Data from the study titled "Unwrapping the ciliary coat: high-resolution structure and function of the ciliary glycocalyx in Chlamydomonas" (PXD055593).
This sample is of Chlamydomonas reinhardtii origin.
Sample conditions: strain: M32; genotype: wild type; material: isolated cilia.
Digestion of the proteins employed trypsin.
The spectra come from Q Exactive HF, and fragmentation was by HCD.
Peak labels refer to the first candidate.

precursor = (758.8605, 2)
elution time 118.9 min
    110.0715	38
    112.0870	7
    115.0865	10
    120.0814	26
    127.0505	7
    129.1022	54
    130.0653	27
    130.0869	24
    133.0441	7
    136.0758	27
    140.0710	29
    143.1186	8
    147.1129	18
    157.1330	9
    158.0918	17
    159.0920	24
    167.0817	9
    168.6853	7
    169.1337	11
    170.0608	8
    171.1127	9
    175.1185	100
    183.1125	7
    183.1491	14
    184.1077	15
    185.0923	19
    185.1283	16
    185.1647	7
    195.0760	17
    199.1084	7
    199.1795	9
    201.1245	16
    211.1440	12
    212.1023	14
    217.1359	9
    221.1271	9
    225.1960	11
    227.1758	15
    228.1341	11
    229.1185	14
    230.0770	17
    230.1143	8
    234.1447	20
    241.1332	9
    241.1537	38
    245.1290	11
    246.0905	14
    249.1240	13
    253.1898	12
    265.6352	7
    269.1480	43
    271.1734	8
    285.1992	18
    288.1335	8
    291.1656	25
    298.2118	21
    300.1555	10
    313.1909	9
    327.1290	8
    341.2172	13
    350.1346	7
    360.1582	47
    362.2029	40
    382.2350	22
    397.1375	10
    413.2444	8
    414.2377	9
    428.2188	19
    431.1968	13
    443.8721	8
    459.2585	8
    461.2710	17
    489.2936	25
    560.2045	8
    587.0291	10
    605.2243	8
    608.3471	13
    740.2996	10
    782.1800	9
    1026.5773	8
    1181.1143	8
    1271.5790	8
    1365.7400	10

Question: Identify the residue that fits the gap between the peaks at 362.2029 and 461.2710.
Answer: A gap of 99.0681 fits valine (V), residue mass 99.0684.

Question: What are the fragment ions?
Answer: 147.1129 = y1, 234.1447 = y2, 291.1656 = y3, 362.2029 = y4, 461.2710 = y5, 230.1143 = b2, 129.1022 = y1-H2O, 130.0869 = y1-NH3, 212.1023 = b2-H2O, 327.1290 = b3-H2O, 605.2243 = b5-NH3, 228.1341 = internal VAG, 120.0814 = immonium F, 136.0758 = immonium Y, 159.0920 = immonium W

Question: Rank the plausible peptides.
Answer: QTDNYWTFVAGSK
Confidence in the match: 0.99
Also possible: none

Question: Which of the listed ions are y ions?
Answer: y1, y2, y3, y4 and y5.

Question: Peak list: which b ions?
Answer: b2.

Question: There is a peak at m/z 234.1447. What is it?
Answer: The annotation at m/z 234.1447 is y2, which stands for the last 2 residues (SK), charge 1+.

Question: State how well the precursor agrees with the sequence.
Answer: Computed m/z 758.8570, giving +4.6 ppm error.